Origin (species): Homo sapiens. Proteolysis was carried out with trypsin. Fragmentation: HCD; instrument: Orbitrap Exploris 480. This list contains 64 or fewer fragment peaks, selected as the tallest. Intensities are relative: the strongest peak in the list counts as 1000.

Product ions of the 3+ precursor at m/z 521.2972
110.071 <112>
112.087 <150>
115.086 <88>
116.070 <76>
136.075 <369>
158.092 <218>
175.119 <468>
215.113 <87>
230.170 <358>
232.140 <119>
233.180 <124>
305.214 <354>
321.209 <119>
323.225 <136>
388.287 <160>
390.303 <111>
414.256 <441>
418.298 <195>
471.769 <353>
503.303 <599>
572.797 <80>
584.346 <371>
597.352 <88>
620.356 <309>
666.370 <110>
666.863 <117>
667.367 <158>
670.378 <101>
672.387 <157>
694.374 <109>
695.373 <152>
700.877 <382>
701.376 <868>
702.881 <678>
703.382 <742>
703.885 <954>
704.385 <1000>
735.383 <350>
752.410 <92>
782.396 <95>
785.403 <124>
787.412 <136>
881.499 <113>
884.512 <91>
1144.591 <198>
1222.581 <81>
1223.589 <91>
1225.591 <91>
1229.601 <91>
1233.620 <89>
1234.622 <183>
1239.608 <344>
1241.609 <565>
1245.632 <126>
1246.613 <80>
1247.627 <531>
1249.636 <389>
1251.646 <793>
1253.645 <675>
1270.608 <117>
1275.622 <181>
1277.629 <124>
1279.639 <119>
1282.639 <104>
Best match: [+304.2071]-ISDDK[+304.2071]YGR (0.99)
Modifications: a TMTpro tag on the N-terminus and a TMTpro tag on K5 | Elemental formula: C56[13C]14H114N14[15N]4O21 | Calculated monoisotopic mass: 1560.8757 Da | Error: -3.8 ppm | Share of listed intensity explained: 25% | Backbone bonds with an ion: 6 of 7 | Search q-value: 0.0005 | From protein: Coatomer subunit delta (ARCN1, P48444) | Neutral mass: 1560.870 Da | Stretches of unproven order: S2-D3
Interpreted peaks: y1 (175.119); y2 (232.140); y4^2 (414.256); y5^2 (471.769); y7 (1144.591); y7^2 (572.797); b1 (418.298); b3 (620.356); b4 (735.383); b5^2 (584.346); y1-NH3 (158.092); y2-NH3 (215.113); a1 (390.303); Imm-R-NH3 (112.087); Imm-Y (136.075); whole tag (305.214)